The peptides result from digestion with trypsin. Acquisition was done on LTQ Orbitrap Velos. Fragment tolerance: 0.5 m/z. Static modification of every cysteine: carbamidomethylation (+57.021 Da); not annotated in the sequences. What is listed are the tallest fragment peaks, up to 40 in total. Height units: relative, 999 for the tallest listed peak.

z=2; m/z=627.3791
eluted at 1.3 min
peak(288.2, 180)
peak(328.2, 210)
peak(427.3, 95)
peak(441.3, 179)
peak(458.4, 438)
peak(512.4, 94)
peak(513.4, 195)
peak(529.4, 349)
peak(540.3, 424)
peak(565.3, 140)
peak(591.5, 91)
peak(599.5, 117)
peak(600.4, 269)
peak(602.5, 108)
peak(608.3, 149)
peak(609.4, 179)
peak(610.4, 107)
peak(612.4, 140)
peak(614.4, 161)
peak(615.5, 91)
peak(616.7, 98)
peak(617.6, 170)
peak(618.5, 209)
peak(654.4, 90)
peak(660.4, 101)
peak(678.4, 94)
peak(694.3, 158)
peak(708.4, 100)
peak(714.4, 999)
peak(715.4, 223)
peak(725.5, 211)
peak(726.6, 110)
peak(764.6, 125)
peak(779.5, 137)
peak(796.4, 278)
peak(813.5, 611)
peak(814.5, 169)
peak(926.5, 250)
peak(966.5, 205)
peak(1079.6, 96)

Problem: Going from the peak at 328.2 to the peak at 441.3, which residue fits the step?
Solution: Gap: 113.1 | Match: leucine or isoleucine (L/I) | Residue mass: 113.1

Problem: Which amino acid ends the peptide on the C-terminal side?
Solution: Arginine, R.

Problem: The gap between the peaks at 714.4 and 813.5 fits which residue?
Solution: Measured gap 99.1 versus residue mass 99.1: a match to valine (V).

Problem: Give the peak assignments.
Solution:
- y2, 288.2
- y4, 458.4
- y5, 529.4
- y6, 600.4
- y7, 714.4
- y8, 813.5
- y9, 926.5
- y10 2+, 513.4
- b3, 328.2
- b4, 441.3
- b5, 540.3
- b6, 654.4
- b7, 725.5
- b8, 796.4
- b10, 966.5
- b11, 1079.6
- b7-NH3, 708.4
- b8-NH3, 779.5
- a5, 512.4
- precursor-H2O 2+, 618.5
- y7 isotope, 715.4
- b7 isotope, 726.6
- y8 isotope, 814.5

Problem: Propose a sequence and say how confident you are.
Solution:
1. LDVLVNAAGILR (prob. 0.99)

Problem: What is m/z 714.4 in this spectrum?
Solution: m/z 714.4 is y7: the last 7 residues (NAAGILR), charge 1+.

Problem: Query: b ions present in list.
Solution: b3, b4, b5, b6, b7, b8, b10 and b11.